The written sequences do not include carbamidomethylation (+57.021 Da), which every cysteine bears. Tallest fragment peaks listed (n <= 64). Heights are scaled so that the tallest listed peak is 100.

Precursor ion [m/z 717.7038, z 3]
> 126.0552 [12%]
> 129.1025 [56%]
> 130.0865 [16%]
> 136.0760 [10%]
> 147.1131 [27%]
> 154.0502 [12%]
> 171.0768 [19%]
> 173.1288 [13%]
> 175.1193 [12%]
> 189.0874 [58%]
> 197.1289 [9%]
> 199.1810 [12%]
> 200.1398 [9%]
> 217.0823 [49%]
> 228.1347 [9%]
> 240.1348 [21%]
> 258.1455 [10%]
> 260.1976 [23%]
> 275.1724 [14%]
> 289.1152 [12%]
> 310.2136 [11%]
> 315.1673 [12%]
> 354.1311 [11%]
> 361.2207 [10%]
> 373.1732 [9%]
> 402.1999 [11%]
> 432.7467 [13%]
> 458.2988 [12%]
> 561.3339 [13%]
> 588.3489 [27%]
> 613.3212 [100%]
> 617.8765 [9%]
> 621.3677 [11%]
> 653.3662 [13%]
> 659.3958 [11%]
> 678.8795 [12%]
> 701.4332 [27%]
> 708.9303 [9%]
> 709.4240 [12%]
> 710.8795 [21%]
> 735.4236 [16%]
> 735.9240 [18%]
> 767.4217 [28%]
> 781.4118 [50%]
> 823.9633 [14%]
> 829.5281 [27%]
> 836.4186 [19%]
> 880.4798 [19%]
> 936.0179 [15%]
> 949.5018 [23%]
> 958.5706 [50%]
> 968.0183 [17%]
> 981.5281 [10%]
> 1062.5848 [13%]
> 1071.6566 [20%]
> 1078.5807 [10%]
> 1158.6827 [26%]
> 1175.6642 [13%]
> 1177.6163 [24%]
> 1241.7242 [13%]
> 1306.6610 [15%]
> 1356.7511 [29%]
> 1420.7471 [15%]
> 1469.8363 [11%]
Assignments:
175.1193,y(1) +R
361.2207,y(3) +SV
588.3489,y(5) +NL
701.4332,y(6) +L
829.5281,y(7) +K
958.5706,y(8) +E
1071.6566,y(9) +I
1158.6827,y(10) +S
653.3662,y(11)^2 +M[Oxidation]
1420.7471,y(12) +D
710.8795,y(12)^2
767.4217,y(13)^2 +L
823.9633,y(14)^2 +L
968.0183,y(17)^2 +SSN
217.0823,b(2) +SE
1241.7242,y(11)-CH4SO
621.3677,y(11)-CH4SO^2
1356.7511,y(12)-CH4SO
678.8795,y(12)-CH4SO^2
1469.8363,y(13)-CH4SO
735.4236,y(13)-CH4SO^2
936.0179,y(17)-CH4SO^2
189.0874,a(2)
289.1152,int. SSN
315.1673,int. SNL
402.1999,int. SSNL
735.9240,y(13)-CH4SO^2 13C
Possible peptides:
1) SESSNLLDM[Oxidation]SIEKLNLSVR (confidence 99%)
PTMs: oxidation on M9
Calculated monoisotopic mass: 2150.0889 Da
Share of listed intensity explained: 46%
Neutral mass: 2150.090 Da
Order not shown by the fragments: S1-E2, S3-N5, N15-L16, S17-V18

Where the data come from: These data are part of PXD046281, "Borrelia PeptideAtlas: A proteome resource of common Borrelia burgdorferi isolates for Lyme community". The sample was sourced from Borreliella burgdorferi. Sample details: run type: fraction series; strain: B31-5A4; extract: total proteome, high pH reversed-phase fractionation; fraction: fraction 8.